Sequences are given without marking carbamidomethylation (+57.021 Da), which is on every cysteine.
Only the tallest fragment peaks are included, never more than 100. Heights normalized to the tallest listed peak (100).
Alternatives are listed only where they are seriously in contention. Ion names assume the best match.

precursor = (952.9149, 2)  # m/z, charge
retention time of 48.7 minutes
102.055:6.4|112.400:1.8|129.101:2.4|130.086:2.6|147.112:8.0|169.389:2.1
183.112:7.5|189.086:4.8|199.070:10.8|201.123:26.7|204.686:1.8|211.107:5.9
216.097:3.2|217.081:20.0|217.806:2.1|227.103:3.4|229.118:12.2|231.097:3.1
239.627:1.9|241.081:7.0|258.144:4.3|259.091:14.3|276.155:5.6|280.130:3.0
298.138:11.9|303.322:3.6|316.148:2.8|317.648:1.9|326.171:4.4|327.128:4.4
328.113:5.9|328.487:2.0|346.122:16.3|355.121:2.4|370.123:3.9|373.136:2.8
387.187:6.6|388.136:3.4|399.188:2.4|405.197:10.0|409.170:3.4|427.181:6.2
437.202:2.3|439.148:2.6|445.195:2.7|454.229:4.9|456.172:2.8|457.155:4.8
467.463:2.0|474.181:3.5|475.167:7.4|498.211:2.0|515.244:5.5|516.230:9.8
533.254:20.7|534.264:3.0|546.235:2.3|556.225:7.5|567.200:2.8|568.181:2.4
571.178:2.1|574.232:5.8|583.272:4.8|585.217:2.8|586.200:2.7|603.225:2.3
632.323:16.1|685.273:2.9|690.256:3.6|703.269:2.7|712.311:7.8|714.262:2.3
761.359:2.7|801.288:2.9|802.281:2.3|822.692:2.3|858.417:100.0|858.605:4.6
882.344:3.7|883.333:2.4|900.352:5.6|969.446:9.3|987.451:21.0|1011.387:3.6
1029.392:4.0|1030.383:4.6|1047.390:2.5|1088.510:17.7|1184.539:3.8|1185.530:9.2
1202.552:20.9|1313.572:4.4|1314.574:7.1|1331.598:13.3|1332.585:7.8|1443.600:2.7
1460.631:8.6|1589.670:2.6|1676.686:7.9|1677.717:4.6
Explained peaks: y(1) +K = 147.112, y(2) +E = 276.155, y(3) +E = 405.197, y(4) +Q = 533.254, y(5) +V = 632.323, y(6) +E = 761.359, y(7) +P = 858.417, y(8) +E = 987.451, y(9) +T = 1088.510, y(10) +N = 1202.552, y(11) +E = 1331.598, y(12) +E = 1460.631, y(13) +E = 1589.670, y(14) +S = 1676.686, b(2) +EV = 229.118, b(3) +S = 316.148, b(4) +E = 445.195, b(5) +E = 574.232, b(6) +E = 703.269, y(1)-H2O = 129.101, y(1)-NH3 = 130.086, y(2)-H2O = 258.144, y(3)-H2O = 387.187, y(4)-H2O = 515.244, y(4)-NH3 = 516.230, y(8)-H2O = 969.446, y(10)-H2O = 1184.539, y(10)-NH3 = 1185.530, y(11)-H2O = 1313.572, y(11)-NH3 = 1314.574, y(12)-NH3 = 1443.600, b(2)-H2O = 211.107, b(3)-H2O = 298.138, b(4)-H2O = 427.181, b(5)-H2O = 556.225, b(6)-H2O = 685.273, b(8)-H2O = 900.352, b(9)-H2O = 1029.392, b(9)-NH3 = 1030.383, a(1) = 102.055, a(2) = 201.123, a(5) = 546.235, int(SE-CO) = 189.086, int(SE-H2O) = 199.070, int(NT) = 216.097, int(SE) = 217.081, int(EP) = 227.103, int(TE) = 231.097, int(EE-H2O) = 241.081, int(EE) = 259.091, int(PEV) = 326.171, int(SEE-H2O) = 328.113, int(SEE) = 346.122, int(EEN-H2O) = 355.121, int(EEE-H2O) = 370.123, int(EEN) = 373.136, int(EEE) = 388.136, int(PEVQ) = 454.229, int(EENT) = 474.181, int(SEEE) = 475.167, int(PEVQE) = 583.272, int(PEVQEE) = 712.311
Likeliest peptide: EVSEEENTEPEVQEEK [0.99]
Mods: none; Elemental formula: C77H121N19O37; Theoretical neutral mass: 1903.8171 Da; Mass error: -1.0 ppm; Intensity explained: 83%; Cleavages seen: 14 of 15; Neutral mass: 1903.815 Da

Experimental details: Proteins were proteolysed with trypsin. Frag. method: HCD.